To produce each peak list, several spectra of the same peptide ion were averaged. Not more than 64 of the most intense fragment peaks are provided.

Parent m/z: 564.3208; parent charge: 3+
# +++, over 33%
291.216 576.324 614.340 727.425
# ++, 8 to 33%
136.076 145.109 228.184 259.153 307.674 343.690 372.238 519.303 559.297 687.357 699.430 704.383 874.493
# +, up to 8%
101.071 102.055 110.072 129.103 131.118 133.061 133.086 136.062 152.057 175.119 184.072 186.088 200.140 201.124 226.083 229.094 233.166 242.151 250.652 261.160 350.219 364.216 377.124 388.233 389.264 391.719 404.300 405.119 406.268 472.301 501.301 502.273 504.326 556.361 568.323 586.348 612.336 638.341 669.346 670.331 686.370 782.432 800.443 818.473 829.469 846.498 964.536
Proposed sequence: (+144.10)-NLQNLFLQGNNK(+144.10), probability 99%
PTMs: an iTRAQ 4-plex tag on the N-terminus and an iTRAQ 4-plex tag on K12 | Bond coverage: 9 of 11 | Stretches of unproven order: Q3-N4
Fragment matches: 101.07 -> imm. Q, 145.11 -> whole tag, 186.09 -> internal QG, 229.09 -> internal NN, 233.17 -> internal LF-CO, 242.15 -> internal LQ, 259.15 -> b1, 261.16 -> internal LF, 291.22 -> y1, 372.24 -> b2, 388.23 -> y2-NH3, 472.30 -> a3, 502.27 -> y3-NH3, 519.30 -> y3, 559.30 -> y4-NH3, 576.32 -> y4, 586.35 -> a4, 614.34 -> b4, 687.36 -> y5-NH3, 699.43 -> a5, 704.38 -> y5, 727.43 -> b5, 800.44 -> y6-NH3, 846.50 -> a6, 874.49 -> b6, 964.54 -> y7

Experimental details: Derived from Plasmodium falciparum. Dissociation method: HCD.